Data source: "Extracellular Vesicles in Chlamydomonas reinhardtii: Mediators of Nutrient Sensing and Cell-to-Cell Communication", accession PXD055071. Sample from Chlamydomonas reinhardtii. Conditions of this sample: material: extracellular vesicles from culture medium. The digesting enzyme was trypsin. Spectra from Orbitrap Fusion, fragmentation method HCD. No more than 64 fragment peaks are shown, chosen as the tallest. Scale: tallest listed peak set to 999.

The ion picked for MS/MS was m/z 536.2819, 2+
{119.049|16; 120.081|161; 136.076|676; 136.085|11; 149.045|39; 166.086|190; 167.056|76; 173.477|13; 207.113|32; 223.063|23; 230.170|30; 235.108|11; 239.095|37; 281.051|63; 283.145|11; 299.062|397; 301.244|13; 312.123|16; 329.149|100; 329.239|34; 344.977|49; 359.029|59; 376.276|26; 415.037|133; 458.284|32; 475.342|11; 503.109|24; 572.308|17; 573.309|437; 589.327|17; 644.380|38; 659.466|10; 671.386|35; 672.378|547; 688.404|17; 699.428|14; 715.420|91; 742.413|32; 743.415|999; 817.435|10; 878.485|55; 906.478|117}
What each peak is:
743.415  b5
136.076  Y immonium
672.378  b4
573.309  b3
166.086  y1
120.081  F immonium
906.478  b6
329.149  y2
715.420  a5
878.485  a6
644.380  a4
329.239  b1
458.284  b2
207.113  int. AY-CO
230.170  whole tag
301.244  a1
235.108  int. AY
Sequence: [TMT6plex]-VEDVAYF
Certainty: 99%
Also possible: none
Formula: C48[13C]4H75N8[15N]O15
Monoisotopic mass: 1070.5487 Da
Precursor error: +0.5 ppm
Backbone bonds with an ion: 6 of 6
Protein match: Fungal lipase-type domain-containing protein (CHLRE_09g390615v5, A0A2K3DE56)
Protein positions: 166-172
Observed mass: 1070.549 Da